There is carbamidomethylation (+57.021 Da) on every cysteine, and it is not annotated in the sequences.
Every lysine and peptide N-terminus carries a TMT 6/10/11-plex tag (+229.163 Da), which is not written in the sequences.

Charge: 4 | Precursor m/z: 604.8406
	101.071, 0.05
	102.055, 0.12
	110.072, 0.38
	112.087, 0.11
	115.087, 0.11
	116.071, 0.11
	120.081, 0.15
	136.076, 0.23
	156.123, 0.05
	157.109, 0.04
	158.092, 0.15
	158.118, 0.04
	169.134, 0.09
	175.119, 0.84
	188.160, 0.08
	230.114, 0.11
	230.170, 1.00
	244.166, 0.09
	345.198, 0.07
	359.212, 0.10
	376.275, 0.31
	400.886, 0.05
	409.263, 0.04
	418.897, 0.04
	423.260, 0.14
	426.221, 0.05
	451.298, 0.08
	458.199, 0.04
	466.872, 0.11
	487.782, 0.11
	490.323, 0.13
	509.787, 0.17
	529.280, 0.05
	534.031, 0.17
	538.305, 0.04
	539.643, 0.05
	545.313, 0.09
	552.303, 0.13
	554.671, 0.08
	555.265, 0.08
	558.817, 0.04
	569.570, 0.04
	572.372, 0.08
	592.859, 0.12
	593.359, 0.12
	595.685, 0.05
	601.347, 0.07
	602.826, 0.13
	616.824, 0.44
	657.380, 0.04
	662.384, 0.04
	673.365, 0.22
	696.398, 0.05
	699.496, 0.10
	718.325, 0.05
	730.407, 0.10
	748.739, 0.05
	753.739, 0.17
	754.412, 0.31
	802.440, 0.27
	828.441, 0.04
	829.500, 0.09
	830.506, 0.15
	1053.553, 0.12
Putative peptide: EKEEEELLRPVTTTQR
Estimated confidence: secure, 99%
Modified residues: only the fixed ones
Molecular formula: C98[13C]8H180N26[15N]2O35
Monoisotopic mass: 2415.3375 Da
Precursor mass error: -1.7 ppm
Share of listed intensity explained: 46%
Bonds covered: 8 of 15
Protein's organism: Mus musculus
Neutral mass: 2415.333 Da
Matched peaks:
m/z 175.119: y1
m/z 802.440: y7
m/z 592.859: y10^2+
m/z 657.380: y11^2+
m/z 359.212: b1
m/z 423.260: b3^2+
m/z 487.782: b4^2+
m/z 552.303: b5^2+
m/z 616.824: b6^2+
m/z 673.365: b7^2+
m/z 157.109: y1-H2O
m/z 158.092: y1-NH3
m/z 101.071: Q immonium
m/z 102.055: E immonium
m/z 112.087: R-NH3 immonium
m/z 230.170: cleaved tag
m/z 593.359: y10^2+ M+1

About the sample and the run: This one is from Mus musculus. Recorded for this sample: strain: C57BL/6 background; material: tibialis anterior muscle; health: mixed: healthy and Duchenne muscular dystrophy models; multiplexed genotypes: wild type, mdx, mdx52 (3 mice each); fraction: IEF fraction 65. Protein digestion was performed with trypsin. Instrument: Q Exactive; fragmentation: HCD.